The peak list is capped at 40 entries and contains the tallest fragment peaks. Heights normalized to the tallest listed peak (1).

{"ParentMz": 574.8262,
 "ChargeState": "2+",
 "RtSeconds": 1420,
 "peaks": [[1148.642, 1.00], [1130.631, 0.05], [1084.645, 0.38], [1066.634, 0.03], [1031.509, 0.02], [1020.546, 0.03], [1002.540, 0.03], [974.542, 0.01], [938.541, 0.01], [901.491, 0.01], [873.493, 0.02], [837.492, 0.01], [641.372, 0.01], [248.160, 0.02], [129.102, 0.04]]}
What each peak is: 248.160 [y2], 641.372 [b5], 901.491 [b7], 1002.540 [b8], 129.102 [y1-H2O], 974.542 [y8-H2O], 837.492 [b7-CH4SO], 938.541 [b8-CH4SO], 873.493 [a7], 1148.642 [precursor]
Candidate peptides:
#1 RLNEKM(+15.99)ITK 0.90
Mods: oxidation on M6
Chemical formula: C48H89N15O15S
Calculated mass: 1147.6383 Da
Error: -0.4 ppm
Explained intensity: 69%
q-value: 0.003
Taxon: Homo sapiens
Order not shown by the fragments: R1-K5, M6-I7

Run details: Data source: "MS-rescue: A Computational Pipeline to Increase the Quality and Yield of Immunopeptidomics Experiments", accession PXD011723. Organism: Homo sapiens. These peptides were analyzed without prior protease digestion. Acquired on Orbitrap Fusion Lumos.